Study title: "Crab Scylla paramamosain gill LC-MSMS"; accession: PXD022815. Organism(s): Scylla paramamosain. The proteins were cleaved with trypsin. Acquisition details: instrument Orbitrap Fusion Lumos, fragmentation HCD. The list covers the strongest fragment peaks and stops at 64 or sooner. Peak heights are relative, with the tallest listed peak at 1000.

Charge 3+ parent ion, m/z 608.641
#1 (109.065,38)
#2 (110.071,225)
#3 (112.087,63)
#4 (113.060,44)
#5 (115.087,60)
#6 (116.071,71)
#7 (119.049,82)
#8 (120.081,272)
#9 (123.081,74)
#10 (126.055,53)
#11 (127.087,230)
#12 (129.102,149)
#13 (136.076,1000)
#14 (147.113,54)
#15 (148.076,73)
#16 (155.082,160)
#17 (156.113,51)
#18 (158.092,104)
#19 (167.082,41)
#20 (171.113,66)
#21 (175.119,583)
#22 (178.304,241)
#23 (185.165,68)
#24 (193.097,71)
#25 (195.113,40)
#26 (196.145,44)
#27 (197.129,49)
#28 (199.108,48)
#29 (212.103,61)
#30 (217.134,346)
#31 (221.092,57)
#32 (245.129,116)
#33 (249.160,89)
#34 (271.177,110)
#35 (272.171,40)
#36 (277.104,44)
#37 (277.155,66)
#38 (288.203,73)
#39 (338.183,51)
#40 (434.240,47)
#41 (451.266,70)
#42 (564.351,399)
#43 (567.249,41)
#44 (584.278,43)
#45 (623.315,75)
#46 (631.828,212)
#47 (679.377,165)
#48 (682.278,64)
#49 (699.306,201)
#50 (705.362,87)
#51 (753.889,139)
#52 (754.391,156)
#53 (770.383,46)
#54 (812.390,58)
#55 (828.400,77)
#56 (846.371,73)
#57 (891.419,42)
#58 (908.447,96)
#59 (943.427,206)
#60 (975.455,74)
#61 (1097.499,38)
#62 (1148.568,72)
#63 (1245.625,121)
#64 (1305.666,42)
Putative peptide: YGPPFPTRNDDIYLR
Match probability: 99%
Lower-ranked matches: n/a
Mods: none; Calculated mass: 1822.9002 Da; Share of listed intensity explained: 70%; Backbone bonds with an ion: 10 of 14; Taxon: Scylla paramamosain; Observed mass: 1822.901 Da; Residues the ladder does not order: Y1-G2, P6-R8, N9-D10
Peak assignments:
  175.119 y1
  288.203 y2
  451.266 y3
  564.351 y4
  679.377 y5
  908.447 y7
  631.828 y10^2+
  705.362 y11^2+
  753.889 y12^2+
  221.092 b2
  158.092 y1-NH3
  271.177 y2-NH3
  434.240 y3-NH3
  891.419 y7-NH3
  1148.568 y9-NH3
  1245.625 y10-NH3
  623.315 y10-NH3^2+
  193.097 a2
  127.087 internal-GP-CO
  155.082 internal-GP
  171.113 internal-PT-CO
  195.113 internal-PP
  199.108 internal-PT
  217.134 internal-PF-CO
  245.129 internal-PF
  249.160 internal-IY-CO
  277.155 internal-IY
  584.278 internal-PTRND
  699.306 internal-PTRNDD
  112.087 R-NH3 immonium
  120.081 F immonium
  136.076 Y immonium
  754.391 y12^2+ isotope